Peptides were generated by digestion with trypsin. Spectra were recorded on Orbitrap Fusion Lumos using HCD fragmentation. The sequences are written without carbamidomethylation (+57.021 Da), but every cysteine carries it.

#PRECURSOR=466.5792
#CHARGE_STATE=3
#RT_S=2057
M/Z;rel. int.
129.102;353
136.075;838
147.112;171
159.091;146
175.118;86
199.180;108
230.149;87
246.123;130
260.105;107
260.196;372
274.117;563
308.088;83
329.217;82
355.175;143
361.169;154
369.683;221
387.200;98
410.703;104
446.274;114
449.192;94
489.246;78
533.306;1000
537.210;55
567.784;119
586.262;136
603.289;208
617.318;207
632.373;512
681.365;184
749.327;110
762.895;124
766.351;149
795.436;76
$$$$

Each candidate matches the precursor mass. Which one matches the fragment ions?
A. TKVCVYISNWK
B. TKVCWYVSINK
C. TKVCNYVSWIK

Pick C, TKVCNYVSWIK.

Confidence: very high
Peak annotations: y4 (533.306); imm(Y) (136.075); internal SW (274.117); y5 (632.373); y2 (260.196); y1-H2O (129.102); b5 (603.289); y1 (147.112); b6 (766.351); imm(W) (159.091); b5-NH3 (586.262); internal SW-CO (246.123); y3 (446.274); b6-NH3 (749.327); internal VC (260.105); internal SWI (387.200); b2 (230.149); b3 (329.217); b4 (489.246); y6 (795.436); internal VCNY (537.210)